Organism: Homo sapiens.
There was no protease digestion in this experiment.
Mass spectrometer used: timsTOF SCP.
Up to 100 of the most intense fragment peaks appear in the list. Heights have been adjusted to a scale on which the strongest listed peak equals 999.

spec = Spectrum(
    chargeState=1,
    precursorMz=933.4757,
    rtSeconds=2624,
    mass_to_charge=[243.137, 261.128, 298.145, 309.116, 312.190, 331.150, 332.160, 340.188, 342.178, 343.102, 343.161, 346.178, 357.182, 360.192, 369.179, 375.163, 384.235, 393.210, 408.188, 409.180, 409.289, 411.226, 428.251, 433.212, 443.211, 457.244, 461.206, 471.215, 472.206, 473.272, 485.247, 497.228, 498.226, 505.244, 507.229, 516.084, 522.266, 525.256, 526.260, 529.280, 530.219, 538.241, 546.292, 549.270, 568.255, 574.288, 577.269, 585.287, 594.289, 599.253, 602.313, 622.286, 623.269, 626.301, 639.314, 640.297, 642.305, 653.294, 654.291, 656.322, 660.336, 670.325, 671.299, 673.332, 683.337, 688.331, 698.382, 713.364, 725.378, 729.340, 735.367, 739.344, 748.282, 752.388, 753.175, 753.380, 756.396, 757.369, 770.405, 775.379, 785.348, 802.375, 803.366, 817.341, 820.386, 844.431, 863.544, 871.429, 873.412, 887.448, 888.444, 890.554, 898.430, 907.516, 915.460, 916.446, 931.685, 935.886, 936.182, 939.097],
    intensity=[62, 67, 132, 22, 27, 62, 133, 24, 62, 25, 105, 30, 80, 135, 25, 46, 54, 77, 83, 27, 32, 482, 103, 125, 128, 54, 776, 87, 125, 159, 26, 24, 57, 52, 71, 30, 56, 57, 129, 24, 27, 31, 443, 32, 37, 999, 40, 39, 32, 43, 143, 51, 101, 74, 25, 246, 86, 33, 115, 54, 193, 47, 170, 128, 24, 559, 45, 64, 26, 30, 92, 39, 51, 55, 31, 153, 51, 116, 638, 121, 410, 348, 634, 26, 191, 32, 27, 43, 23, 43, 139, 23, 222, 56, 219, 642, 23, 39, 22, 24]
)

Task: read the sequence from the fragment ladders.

The uncharged mass of the precursor at m/z 933.4757 (1+) is 932.468 Da.

y ions read from the C-terminal end; the starting point is water plus a proton (19.018):
y(n) 360.192: +341.174 = residues left unassigned
y(n) 473.272: +113.080 = L/I
y(n) 602.313: +129.041 = E
y(n) 770.405: +168.092 = possibly A + P
Difference between MH+ and the last y ion: 163.07 = Y

From the N-terminus, the b series, with one proton (1.007) as its origin:
b2 261.128: +260.121 = possibly L/I + M(+15.99), or P + Y
b3 332.160: +71.032 = A
b4 461.206: +129.046 = E
b5 574.288: +113.082 = L/I
b6 688.331: +114.043 = N
b7 802.375: +114.044 = N
Difference between MH+ less water and the last b ion: 113.09 = L/I

From b 261.128, y 770.405 and the neutral mass: 97.05 = P

Peptide match YPAELNNI; calc. mass 932.460 Da. These steps cannot tell L from I.

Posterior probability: 99%
Identified fragments: 360.192 -> y3, 473.272 -> y4, 602.313 -> y5, 770.405 -> y7, 261.128 -> b2, 332.160 -> b3, 461.206 -> b4, 574.288 -> b5, 688.331 -> b6, 802.375 -> b7, 342.178 -> y3-H2O, 585.287 -> y5-NH3, 656.322 -> y6-NH3, 752.388 -> y7-H2O, 753.380 -> y7-NH3, 670.325 -> b6-H2O, 671.299 -> b6-NH3, 785.348 -> b7-NH3, 433.212 -> a4, 546.292 -> a5, 660.336 -> a6, 915.460 -> precursor-H2O, 916.446 -> precursor-NH3, 243.137 -> int. EL, 298.145 -> int. PAE, 357.182 -> int. ELN, 411.226 -> int. PAEL, 471.215 -> int. ELNN, 639.314 -> int. PAELNN